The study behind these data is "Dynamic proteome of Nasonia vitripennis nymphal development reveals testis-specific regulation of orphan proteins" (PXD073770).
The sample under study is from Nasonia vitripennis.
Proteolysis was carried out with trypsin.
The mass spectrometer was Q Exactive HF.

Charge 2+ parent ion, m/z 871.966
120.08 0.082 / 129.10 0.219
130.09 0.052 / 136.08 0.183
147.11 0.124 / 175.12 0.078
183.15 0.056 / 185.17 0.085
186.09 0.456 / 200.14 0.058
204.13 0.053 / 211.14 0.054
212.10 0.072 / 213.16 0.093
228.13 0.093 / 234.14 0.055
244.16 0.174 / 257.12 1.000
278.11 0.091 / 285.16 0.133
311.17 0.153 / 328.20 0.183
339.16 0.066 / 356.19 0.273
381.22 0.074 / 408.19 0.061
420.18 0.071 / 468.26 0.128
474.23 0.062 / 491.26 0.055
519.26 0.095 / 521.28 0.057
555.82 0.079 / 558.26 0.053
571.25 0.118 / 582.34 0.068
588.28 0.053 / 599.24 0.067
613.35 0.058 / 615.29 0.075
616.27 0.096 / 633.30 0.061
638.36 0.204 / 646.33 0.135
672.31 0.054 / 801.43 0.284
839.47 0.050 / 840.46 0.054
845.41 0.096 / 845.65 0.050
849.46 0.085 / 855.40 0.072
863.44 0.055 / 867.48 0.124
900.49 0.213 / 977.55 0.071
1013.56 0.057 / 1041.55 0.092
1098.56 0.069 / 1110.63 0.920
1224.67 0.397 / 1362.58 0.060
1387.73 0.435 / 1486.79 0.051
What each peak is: [(147.11, "y1"), (244.16, "y2"), (381.22, "y3"), (468.26, "y4"), (638.36, "y6"), (801.43, "y7"), (900.49, "y8"), (1110.63, "y10"), (555.82, "y10^2+"), (1224.67, "y11"), (1387.73, "y12"), (186.09, "b2"), (257.12, "b3"), (356.19, "b4"), (519.26, "b5"), (633.30, "b6"), (129.10, "y1-18"), (130.09, "y1-17"), (339.16, "b4-17"), (615.29, "b6-18"), (616.27, "b6-17"), (328.20, "a4"), (491.26, "a5"), (863.44, "parent-17^2+"), (183.15, "int. PI-28"), (185.17, "int. IV-28"), (211.14, "int. PI"), (212.10, "int. NP"), (213.16, "int. IV"), (278.11, "int. YN"), (285.16, "int. NAV"), (474.23, "int. VYNP"), (136.08, "imm. Y")]
Peptide call: ANAVYNPIVYGISHPK (99%)
Molecular formula: C81H123N21O22 | Intensity explained: 74% | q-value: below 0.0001 | Protein: G-protein coupled receptors family 1 profile domain-containing protein (100122456, A0A7M6UDE7) | Position in protein: 327-342 | Organism: Nasonia vitripennis | Order taken from the database: A1-N2, P7-I8, G11-I12